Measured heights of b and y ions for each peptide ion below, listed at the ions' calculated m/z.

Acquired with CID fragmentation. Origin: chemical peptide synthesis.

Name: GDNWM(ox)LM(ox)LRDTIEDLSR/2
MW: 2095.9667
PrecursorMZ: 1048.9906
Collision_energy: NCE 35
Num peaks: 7
375.24 30 y3
490.26 20 y4
833.44 40 y7
962.97 100 y15 2+
1020.48 10 y16 2+
1264.54 20 b10
1722.75 20 b14

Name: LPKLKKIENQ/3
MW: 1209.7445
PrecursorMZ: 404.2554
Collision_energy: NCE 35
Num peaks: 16
147.08 10 y1
211.14 4 b2
261.12 4 y2
290.71 1 b5 2+
339.24 4 b3
354.76 3 b6 2+
411.30 1 b7 2+
436.76 2 y7 2+
452.32 1 b4
475.82 18 b8 2+
500.81 23 y8 2+
503.25 2 y4
532.84 54 b9 2+
549.34 100 y9 2+
580.42 2 b5
631.34 2 y5

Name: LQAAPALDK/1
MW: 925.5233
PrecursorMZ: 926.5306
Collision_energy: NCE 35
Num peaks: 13
262.14 1 y2
313.19 2 b3
375.22 6 y3
384.22 2 b4
446.26 3 y4
481.28 2 b5
543.31 100 y5
552.31 4 b6
614.35 20 y6
665.40 8 b7
685.39 29 y7
780.43 8 b8
813.45 2 y8

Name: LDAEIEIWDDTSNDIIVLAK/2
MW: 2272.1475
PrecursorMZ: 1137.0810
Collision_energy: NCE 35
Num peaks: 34
331.23 5 y3
429.20 5 b4
430.30 12 y4
542.28 5 b5
543.39 9 y5
656.47 4 y6
671.32 20 b6
745.38 1 y13 2+
771.50 5 y7
784.41 25 b7
866.44 2 y15 2+
885.54 11 y8
922.99 6 y16 2+
970.49 21 b8
972.57 29 y9
987.51 2 y17 2+
1023.03 3 y18 2+
1073.62 23 y10
1080.54 2 y19 2+
1085.52 12 b9
1188.65 23 y11
1200.54 6 b10
1301.59 17 b11
1303.67 61 y12
1388.62 4 b12
1489.75 100 y13
1502.66 2 b13
1602.84 23 y14
1617.69 3 b14
1730.78 6 b15
1731.88 20 y15
1843.86 8 b16
1844.96 9 y16
1942.93 10 b17

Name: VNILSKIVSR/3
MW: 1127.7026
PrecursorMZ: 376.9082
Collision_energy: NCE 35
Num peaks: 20
175.12 7 y1
181.11 3 y3 2+
214.12 31 b2
237.66 5 y4 2+
262.15 15 y2
301.70 6 y5 2+
327.20 11 b3
328.21 7 b6 2+
345.22 34 y6 2+
361.22 28 y3
384.75 5 b7 2+
401.76 58 y7 2+
434.29 3 b8 2+
440.29 6 b4
458.30 100 y8 2+
474.30 8 y4
515.32 44 y9 2+
527.32 1 b5
655.41 4 b6
768.50 2 b7

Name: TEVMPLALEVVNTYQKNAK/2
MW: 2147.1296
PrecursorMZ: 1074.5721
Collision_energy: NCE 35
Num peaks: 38
330.17 6 b3
332.19 3 y3
460.29 5 y4
461.21 3 b4
558.26 2 b5
588.35 4 y5
671.34 3 b6
703.89 2 y12 2+
739.40 8 y13 2+
742.38 5 b7
751.41 10 y6
795.95 1 y14 2+
844.47 100 y15 2+
852.46 14 y7
855.46 5 b8
908.98 1 b16 2+
909.99 37 y16 2+
959.53 19 y17 2+
966.50 42 y8
984.51 9 b9
1001.52 9 b18 2+
1024.05 2 y18 2+
1065.57 51 y9
1083.58 4 b10
1164.64 34 y10
1182.64 5 b11
1293.68 41 y11
1296.69 4 b12
1397.73 3 b13
1406.76 42 y12
1477.80 22 y13
1560.80 2 b14
1590.89 4 y14
1687.94 47 y15
1688.86 28 b15
1816.95 2 b16
1818.98 3 y16
1930.99 2 b17

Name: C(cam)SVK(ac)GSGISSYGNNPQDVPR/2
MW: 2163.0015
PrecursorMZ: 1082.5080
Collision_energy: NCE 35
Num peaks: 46
347.14 2 b3
371.24 18 y3
486.27 6 y4
503.24 2 b10 2+
517.24 12 b4
574.27 2 b5
580.28 2 y10 2+
584.77 2 b11 2+
614.33 3 y5
661.30 5 b6
711.38 100 y6
718.32 4 b7
723.85 2 y13 2+
752.36 3 y14 2+
795.88 10 y15 2+
824.39 2 y16 2+
825.42 26 y7
831.40 19 b8
839.88 2 b16 2+
909.44 33 y17 2+
918.43 10 b9
939.46 10 y8
946.93 1 b18 2+
958.98 11 y18 2+
995.45 2 b19 2+
996.49 70 y9
1002.49 3 y19 2+
1005.47 5 b10
1159.55 26 y10
1168.53 12 b11
1225.55 2 b12
1246.58 41 y11
1333.61 98 y12
1339.59 12 b13
1446.70 5 y13
1453.64 48 b14
1503.72 27 y14
1550.69 2 b15
1590.75 16 y15
1647.77 47 y16
1678.75 7 b16
1793.78 15 b17
1817.88 5 y17
1892.84 39 b18
1916.95 3 y18
1989.90 2 b19

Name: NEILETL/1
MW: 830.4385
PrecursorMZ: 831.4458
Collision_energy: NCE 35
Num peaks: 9
244.09 6 b2
357.18 48 b3
362.19 2 y3
470.26 34 b4
475.28 14 y4
588.36 13 y5
599.30 80 b5
700.35 100 b6
717.40 2 y6

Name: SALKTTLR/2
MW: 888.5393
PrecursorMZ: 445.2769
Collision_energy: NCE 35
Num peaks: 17
159.08 7 b2
175.12 12 y1
272.16 7 b3
288.20 4 y2
301.68 6 b6 2+
309.70 14 y5 2+
358.22 2 b7 2+
366.24 51 y6 2+
389.25 14 y3
400.26 5 b4
401.76 18 y7 2+
490.30 100 y4
501.30 5 b5
602.35 2 b6
618.39 52 y5
715.43 5 b7
731.48 15 y6

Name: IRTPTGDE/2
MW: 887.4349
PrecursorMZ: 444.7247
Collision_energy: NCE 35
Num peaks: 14
148.06 41 y1
263.09 23 y2
270.19 48 b2
285.17 2 b5 2+
320.11 22 y3
371.24 83 b3
421.16 7 y4
468.29 1 b4
518.21 27 y5
569.34 51 b5
619.26 67 y6
626.36 30 b6
741.39 100 b7
775.36 6 y7

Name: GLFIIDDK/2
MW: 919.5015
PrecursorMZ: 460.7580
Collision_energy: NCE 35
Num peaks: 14
147.11 2 y1
171.11 22 b2
262.14 8 y2
318.18 33 b3
375.71 74 y6 2+
377.17 24 y3
431.27 36 b4
432.25 14 y7 2+
490.25 61 y4
544.35 18 b5
603.33 55 y5
659.38 6 b6
750.40 100 y6
774.40 2 b7

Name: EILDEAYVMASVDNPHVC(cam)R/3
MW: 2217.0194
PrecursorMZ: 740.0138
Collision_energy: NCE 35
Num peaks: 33
243.13 4 b2
286.14 2 y4 2+
335.15 5 y2
356.22 1 b3
391.69 5 y6 2+
434.22 2 y3
449.20 6 y7 2+
471.24 2 b4
498.74 9 y8 2+
542.25 21 y9 2+
571.28 2 y4
577.77 37 y10 2+
600.29 2 b5
643.29 38 y11 2+
668.33 4 y5
671.32 4 b6
692.83 75 y12 2+
774.36 100 y13 2+
782.37 2 y6
809.88 77 y14 2+
834.39 2 b7
874.40 45 y15 2+
892.91 1 b16 2+
897.40 3 y7
931.91 78 y16 2+
933.46 41 b8
942.45 2 b17 2+
988.45 73 y17 2+
1045.00 1 y18 2+
1064.50 2 b9
1083.50 1 y9
1135.53 1 b10
1285.58 1 y11

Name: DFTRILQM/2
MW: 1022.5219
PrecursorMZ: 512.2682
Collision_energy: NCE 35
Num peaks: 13
150.06 3 y1
263.10 19 b2
364.15 1 b3
373.71 6 b6 2+
381.22 6 y6 2+
391.20 26 y3
437.74 100 b7 2+
454.75 2 y7 2+
504.29 31 y4
633.34 56 b5
746.42 8 b6
761.43 41 y6
874.48 6 b7